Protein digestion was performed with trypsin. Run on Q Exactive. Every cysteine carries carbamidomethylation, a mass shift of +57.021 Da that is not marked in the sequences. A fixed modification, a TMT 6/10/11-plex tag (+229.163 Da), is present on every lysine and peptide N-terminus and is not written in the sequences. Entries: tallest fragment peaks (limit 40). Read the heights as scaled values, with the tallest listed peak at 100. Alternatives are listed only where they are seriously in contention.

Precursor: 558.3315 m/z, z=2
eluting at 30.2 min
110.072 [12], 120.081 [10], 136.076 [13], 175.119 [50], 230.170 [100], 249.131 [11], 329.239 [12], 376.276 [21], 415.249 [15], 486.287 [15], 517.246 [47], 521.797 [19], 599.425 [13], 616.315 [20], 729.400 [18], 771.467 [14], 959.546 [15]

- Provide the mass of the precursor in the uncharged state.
  1114.648 Da. Working: subtract the proton mass 1.00728 from the m/z, then multiply by 2.

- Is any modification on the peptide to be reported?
  None to report.

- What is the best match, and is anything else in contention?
  DGDVLVLR
Match confidence: confident

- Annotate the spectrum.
  175.119 y1; 599.425 y5; 771.467 y7; 517.246 b3; 616.315 b4; 729.400 b5; 230.170 intact tag